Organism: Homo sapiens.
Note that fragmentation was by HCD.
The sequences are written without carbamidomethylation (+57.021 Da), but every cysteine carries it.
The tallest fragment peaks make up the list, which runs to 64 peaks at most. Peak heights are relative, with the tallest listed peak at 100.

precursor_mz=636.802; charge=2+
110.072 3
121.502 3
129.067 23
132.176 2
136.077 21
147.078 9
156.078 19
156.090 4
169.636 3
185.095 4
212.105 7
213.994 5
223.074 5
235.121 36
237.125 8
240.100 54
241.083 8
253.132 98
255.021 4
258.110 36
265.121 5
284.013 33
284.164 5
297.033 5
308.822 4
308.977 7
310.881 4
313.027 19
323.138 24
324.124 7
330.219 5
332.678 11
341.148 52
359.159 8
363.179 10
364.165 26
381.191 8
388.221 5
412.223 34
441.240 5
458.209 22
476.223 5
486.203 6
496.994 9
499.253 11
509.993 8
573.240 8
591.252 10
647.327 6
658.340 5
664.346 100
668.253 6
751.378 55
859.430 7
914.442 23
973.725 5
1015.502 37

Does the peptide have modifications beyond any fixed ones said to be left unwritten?
No reportable modification.

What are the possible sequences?
EQTYSPSVQPH
Certainty: 99%

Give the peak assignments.
imm(H): 110.072
imm(Y): 136.077
y1: 156.078
internal SP: 185.095
y2-H2O: 235.121
internal TY-CO: 237.125
b2-H2O: 240.100
b2-NH3: 241.083
y2: 253.132
b2: 258.110
internal TY: 265.121
internal PSV: 284.164
y6++: 332.678
b3-H2O: 341.148
b3: 359.159
y3-H2O: 363.179
y3-NH3: 364.165
y3: 381.191
internal PSVQ: 412.223
b5-H2O: 591.252
y6: 664.346
y7: 751.378
y8: 914.442

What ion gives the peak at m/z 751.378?
m/z 751.378 is identified as y7, representing the last 7 residues (SPSVQPH), charge 1+.

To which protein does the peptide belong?
Golgin-45 (BLZF1, Q9H2G9), residues 280 to 290.

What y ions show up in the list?
y1, y2, y3, y6, y7 and y8.

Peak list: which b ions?
b2 and b3.